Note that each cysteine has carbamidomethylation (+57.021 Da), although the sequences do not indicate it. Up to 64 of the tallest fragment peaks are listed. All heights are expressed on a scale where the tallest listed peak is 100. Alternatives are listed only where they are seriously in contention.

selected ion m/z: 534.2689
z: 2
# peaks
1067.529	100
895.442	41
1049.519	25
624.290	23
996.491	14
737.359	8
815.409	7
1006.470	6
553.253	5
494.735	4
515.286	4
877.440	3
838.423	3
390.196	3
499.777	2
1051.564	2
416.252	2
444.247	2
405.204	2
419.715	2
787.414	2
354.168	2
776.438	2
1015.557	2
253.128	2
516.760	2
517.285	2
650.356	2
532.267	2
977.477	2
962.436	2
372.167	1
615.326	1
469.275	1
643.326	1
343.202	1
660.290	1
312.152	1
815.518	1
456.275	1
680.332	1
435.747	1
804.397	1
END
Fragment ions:
- y2, 253.128
- y4, 553.253
- y5, 624.290
- y6, 838.423
- y6(2+), 419.715
- y7, 895.442
- y8, 996.491
- b4, 444.247
- b5, 515.286
- b7, 815.409
- a4, 416.252
- a7, 787.414
- p, 1067.529
- int(AYH), 372.167
Proposed peptide: ATGK[hydroxyisobutyryl]AYHPH 90%
Mods: hydroxyisobutyrylation on K4; Precursor error: +3.4 ppm; Matched intensity: 71%; Bond coverage: 6 of 8; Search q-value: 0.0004; Protein match: Lipoma-preferred partner homolog (Lpp, Q8BFW7); Residues: 491-499; Protein's organism: Mus musculus; Neutral mass: 1066.523 Da; Cleavage: one end was not made by the enzyme

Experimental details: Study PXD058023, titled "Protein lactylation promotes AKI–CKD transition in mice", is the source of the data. The sample was sourced from Mus musculus. The sample: material: kidney. Proteolytic enzyme: trypsin. Measurements were performed with timsTOF Pro as the instrument. Multiply charged fragments may be listed at their singly charged m/z, since the data were charge-deconvoluted.